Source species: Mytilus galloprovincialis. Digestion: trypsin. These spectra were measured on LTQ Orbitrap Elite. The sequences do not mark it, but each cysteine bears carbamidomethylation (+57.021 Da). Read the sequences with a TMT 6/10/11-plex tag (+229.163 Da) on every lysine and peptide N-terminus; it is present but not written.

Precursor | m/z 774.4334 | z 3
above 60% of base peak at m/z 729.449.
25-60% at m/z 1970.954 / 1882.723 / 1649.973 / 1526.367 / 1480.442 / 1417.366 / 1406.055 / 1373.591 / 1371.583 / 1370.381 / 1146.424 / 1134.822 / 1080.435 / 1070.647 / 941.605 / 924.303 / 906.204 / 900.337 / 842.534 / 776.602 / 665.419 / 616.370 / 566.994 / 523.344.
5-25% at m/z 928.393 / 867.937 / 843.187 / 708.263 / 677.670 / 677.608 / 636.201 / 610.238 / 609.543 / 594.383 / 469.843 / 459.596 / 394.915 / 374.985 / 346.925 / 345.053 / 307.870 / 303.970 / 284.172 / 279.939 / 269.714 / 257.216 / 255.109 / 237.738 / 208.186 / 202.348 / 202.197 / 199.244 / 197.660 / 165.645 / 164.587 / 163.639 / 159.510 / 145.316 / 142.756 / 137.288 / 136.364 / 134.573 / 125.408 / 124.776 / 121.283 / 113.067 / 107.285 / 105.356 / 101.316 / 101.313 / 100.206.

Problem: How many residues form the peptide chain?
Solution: Length: 16 residues.

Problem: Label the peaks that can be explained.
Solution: 523.344: y2 | 594.383: y3 | 616.370: b3 | 665.419: y4 | 729.449: b4 | 842.534: b5 | 941.605: b6 | 1070.647: b7

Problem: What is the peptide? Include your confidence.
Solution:
1. LLCIIVENEEDVAAFK (prob. 99%)

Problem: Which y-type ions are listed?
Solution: y2, y3 and y4.

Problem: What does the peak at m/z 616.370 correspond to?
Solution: Identity of m/z 616.370: b3 - the first 3 residues (LLC), charge 1+.